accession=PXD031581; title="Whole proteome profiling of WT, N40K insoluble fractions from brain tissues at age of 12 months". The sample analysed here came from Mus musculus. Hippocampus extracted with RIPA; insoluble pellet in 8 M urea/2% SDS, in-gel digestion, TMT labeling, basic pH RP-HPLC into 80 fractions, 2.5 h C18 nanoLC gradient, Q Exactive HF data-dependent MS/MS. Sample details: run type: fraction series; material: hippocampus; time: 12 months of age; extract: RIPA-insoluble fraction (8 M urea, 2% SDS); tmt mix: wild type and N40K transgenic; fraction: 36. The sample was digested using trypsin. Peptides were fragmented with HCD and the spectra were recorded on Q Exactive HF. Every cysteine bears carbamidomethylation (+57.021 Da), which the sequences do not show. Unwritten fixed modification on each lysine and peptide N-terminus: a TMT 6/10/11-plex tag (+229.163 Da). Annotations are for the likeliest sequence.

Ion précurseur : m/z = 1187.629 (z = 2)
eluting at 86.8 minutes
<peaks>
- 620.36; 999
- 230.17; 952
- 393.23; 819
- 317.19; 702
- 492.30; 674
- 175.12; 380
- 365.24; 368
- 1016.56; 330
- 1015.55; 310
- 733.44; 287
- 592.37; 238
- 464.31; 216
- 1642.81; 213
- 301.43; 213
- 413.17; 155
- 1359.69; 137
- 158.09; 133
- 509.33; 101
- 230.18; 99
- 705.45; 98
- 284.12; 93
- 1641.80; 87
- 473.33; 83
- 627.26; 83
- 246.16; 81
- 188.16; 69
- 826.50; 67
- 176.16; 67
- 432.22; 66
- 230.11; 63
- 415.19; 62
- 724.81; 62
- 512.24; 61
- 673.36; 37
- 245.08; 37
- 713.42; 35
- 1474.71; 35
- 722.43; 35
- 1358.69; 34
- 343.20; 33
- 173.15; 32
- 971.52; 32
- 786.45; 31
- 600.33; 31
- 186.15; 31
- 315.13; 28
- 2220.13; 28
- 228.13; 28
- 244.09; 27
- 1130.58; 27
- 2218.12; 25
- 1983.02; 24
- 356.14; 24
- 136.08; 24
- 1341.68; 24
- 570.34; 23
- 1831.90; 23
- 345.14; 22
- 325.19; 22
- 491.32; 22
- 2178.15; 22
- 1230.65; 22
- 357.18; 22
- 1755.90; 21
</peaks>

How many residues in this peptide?
The peptide is 19 residues long.

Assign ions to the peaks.
175.12 -> y1 +R | 246.16 -> y2 +A | 317.19 -> y3 +A | 432.22 -> y4 +D | 673.36 -> y6 +LQ | 786.45 -> y7 +L | 1015.55 -> y9 +TQ | 1130.58 -> y10 +D | 1358.69 -> y12 +EV | 1641.80 -> y15 +PAD | 393.23 -> b1 +Y | 492.30 -> b2 +V | 620.36 -> b3 +Q | 733.44 -> b4 +L | 1016.56 -> b7 +PAD | 1359.69 -> b10 +EVD | 158.09 -> y1-NH3 | 415.19 -> y4-NH3 | 1341.68 -> b10-H2O | 365.24 -> a1 | 464.31 -> a2 | 592.37 -> a3 | 705.45 -> a4 | 228.13 -> int VQ | 230.11 -> int TQ | 244.09 -> int QD | 245.08 -> int DE | 284.12 -> int PAD | 315.13 -> int QDA | 325.19 -> int TQL-H2O | 343.20 -> int TQL | 345.14 -> int DTQ | 357.18 -> int LQD | 413.17 -> int PADE | 512.24 -> int PADEV | 627.26 -> int PADEVD | 136.08 -> imm(Y) | 230.17 -> tag ion

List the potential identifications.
{"YVQLPADEVDTQLLQDAAR": "99%"}

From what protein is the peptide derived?
U6 snRNA-associated Sm-like protein LSm2 (Lsm2, O35900), residues 69 to 87.